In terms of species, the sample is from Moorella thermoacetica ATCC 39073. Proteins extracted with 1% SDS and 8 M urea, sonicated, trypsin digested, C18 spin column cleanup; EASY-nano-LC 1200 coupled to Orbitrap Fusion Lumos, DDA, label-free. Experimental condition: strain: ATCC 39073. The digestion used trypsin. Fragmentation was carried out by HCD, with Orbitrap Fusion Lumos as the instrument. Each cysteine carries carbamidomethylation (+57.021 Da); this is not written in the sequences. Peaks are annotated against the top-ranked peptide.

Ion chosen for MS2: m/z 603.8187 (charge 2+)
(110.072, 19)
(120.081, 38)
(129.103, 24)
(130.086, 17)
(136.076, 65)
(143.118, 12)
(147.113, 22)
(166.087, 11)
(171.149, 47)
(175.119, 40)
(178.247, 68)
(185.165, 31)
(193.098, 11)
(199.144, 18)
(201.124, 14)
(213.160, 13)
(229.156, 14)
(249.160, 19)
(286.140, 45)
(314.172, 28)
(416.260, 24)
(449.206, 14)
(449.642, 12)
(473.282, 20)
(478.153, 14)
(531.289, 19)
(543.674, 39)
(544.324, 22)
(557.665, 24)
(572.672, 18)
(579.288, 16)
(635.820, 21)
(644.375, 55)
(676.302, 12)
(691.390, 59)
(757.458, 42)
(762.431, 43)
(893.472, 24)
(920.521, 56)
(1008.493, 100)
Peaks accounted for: y(1) = 175.119 | y(4) = 416.260 | y(5) = 473.282 | y(6) = 544.324 | y(7) = 691.390 | y(8) = 762.431 | y(9) = 893.472 | y(10) = 1008.493 | b(2) = 199.144 | b(3) = 314.172 | a(2) = 171.149 | imm F = 120.081
Hits:
- VVDMAFAGGLAR	0.99
Mods: none | Elemental formula: C53H87N15O15S | Explained intensity: 39% | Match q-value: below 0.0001 | Residues whose order the peaks leave open: G9-A11